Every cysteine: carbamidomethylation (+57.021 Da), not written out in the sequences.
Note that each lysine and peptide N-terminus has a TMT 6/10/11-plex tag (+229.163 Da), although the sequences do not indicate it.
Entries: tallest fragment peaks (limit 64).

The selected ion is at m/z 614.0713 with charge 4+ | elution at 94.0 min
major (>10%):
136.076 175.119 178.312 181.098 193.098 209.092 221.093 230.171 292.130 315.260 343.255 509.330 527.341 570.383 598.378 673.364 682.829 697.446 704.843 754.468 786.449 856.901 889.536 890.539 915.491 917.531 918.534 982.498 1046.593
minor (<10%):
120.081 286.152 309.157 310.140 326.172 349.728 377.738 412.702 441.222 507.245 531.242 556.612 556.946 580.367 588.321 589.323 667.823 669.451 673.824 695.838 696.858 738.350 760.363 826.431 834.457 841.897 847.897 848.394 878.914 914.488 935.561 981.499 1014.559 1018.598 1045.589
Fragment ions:
175.119,y1
673.364,y6
786.449,y7
704.843,y13++
878.914,y16++
343.255,b1
527.341,b3
598.378,b4
697.446,b5
754.468,b6
917.531,b7
1045.589,b8
286.152,y2-H2O
695.838,y13-H2O++
760.363,y14-NH3++
841.897,y15-NH3++
509.330,b3-H2O
580.367,b4-H2O
315.260,a1
570.383,a4
669.451,a5
889.536,a7
193.098,internal-GY-CO
221.093,internal-GY
292.130,internal-YQ
136.076,imm. Y
230.171,tag ion
Candidates, best first:
1. IPSAVGYQPTLASDLGALQER plus a calcium ion in place of two protons (+37.947 Da), site not determined	90%

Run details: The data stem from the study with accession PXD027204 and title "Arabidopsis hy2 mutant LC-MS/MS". The analysed material came from Arabidopsis thaliana. Recorded for this sample: strain: Col-4; material: seedlings; genotype: wild type; medium: half-strength Murashige and Skoog, 1% sucrose, agar; fraction: 5. The protease here was trypsin. Spectra from Orbitrap Fusion Lumos, fragmentation method HCD.